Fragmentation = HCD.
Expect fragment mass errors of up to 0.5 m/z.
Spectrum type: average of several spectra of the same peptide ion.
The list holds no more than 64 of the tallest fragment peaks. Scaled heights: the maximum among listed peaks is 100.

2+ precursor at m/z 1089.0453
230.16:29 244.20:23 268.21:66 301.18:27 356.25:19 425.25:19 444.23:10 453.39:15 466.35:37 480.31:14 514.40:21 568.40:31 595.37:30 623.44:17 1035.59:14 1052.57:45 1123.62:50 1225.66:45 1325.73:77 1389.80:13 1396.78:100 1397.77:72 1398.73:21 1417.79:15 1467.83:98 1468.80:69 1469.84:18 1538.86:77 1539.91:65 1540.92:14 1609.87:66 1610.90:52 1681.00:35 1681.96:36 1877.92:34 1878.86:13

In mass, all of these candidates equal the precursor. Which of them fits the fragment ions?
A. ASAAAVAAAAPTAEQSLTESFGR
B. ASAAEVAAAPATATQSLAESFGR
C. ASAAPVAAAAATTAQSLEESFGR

Choose C, ASAAPVAAAAATTAQSLEESFGR. Compare the matched b and y ions: 5 for A, 5 for B and 13 for C.

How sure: 99%
Fragment assignments:
230.16 b3
301.18 b4
466.35 y4
480.31 b6-17
568.40 b7
595.37 y5
1035.59 y9-17
1052.57 y9
1123.62 y10
1325.73 y12
1396.78 y13
1397.77 y13 M+1
1467.83 y14
1468.80 y14 M+1
1538.86 y15
1539.91 y15 M+1
1609.87 y16
1610.90 y16 M+1
1681.00 y17
1681.96 y17 M+1